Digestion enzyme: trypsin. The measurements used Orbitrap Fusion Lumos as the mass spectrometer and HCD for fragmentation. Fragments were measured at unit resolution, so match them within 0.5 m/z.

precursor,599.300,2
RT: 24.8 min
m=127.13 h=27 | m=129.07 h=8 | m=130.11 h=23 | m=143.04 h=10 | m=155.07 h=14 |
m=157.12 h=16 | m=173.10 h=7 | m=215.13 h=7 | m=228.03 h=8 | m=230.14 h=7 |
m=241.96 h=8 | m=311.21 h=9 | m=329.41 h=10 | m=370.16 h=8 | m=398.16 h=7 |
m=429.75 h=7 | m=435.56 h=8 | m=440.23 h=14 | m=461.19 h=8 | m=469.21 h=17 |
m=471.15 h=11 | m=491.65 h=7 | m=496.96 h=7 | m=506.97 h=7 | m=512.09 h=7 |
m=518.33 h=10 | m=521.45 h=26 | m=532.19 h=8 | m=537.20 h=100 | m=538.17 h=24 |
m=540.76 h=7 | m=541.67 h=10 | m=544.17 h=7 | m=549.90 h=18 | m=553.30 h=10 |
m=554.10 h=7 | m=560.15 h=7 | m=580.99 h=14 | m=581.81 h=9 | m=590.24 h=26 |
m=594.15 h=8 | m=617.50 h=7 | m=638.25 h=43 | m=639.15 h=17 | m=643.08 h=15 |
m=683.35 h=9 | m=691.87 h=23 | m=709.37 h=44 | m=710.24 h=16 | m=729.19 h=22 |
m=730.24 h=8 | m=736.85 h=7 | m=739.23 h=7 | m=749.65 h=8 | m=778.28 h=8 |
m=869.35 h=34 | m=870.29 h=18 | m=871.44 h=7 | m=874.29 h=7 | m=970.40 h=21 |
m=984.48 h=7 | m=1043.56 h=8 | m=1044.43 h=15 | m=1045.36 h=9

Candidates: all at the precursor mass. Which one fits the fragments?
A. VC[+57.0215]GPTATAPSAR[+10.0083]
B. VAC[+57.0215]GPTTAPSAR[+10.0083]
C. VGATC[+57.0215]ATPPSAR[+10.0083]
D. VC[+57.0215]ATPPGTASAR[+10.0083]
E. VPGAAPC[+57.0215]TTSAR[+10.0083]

VGATC[+57.0215]ATPPSAR[+10.0083], option C. Matched b and y ions stand at 3 for A, 2 for B, 13 for C, 2 for D and 1 for E.

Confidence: firm
Assigned peaks: 129.07 a2, 157.12 b2, 228.03 b3, 311.21 b4-H2O, 440.23 y4, 461.19 a5, 471.15 b5-H2O, 521.45 y10^2, 532.19 a6, 537.20 y5, 538.17 y5 M+1, 549.90 y11^2, 560.15 b6, 590.24 p-H2O^2, 638.25 y6, 639.15 y6 M+1, 709.37 y7, 710.24 y7 M+1, 869.35 y8, 870.29 y8 M+1, 970.40 y9